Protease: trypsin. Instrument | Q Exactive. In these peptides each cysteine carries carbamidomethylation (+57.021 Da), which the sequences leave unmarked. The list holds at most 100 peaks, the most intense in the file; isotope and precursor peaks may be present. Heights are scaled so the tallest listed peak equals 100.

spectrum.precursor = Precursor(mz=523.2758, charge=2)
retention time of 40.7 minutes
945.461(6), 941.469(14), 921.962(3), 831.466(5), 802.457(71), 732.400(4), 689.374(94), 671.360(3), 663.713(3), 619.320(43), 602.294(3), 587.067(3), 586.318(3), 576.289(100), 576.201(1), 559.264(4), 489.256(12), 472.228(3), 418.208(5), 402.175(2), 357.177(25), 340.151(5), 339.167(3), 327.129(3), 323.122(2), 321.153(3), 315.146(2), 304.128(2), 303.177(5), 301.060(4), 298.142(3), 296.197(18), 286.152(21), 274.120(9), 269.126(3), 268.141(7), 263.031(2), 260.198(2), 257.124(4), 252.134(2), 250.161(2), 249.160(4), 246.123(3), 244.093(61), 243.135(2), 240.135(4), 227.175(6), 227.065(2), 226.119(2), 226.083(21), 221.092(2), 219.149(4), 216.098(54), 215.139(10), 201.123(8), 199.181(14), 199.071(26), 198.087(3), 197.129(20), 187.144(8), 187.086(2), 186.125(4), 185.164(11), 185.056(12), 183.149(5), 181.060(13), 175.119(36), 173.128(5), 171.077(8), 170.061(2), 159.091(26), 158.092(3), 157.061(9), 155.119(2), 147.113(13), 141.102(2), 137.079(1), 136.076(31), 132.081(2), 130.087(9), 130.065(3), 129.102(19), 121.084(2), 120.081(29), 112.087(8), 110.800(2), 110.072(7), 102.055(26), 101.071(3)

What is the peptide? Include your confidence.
{"NELISWQR": "99%"}

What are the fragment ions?
101.07 (Q immonium), 102.06 (E immonium), 112.09 (R-NH3 immonium), 158.09 (y1-NH3+), 159.09 (W immonium), 173.13 (int IS-CO), 175.12 (y1+), 199.18 (int LI-CO), 201.12 (int IS), 215.14 (int EL-CO), 216.10 (a2+), 226.08 (b2-H2O+), 227.07 (b2-NH3+), 227.18 (int LI), 243.14 (int EL), 244.09 (b2+), 246.12 (int SW-CO), 274.12 (int SW), 286.15 (y2-NH3+), 303.18 (y2+), 315.15 (int WQ), 339.17 (b3-H2O+), 340.15 (b3-NH3+), 357.18 (b3+), 402.18 (int SWQ), 472.23 (y3-NH3+), 489.26 (y3+), 559.26 (y4-NH3+), 576.29 (y4+), 671.36 (y5-H2O+), 689.37 (y5+), 802.46 (y6+)

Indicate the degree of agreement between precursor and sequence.
The m/z should be 523.2749 in theory, so the error is +1.7 ppm.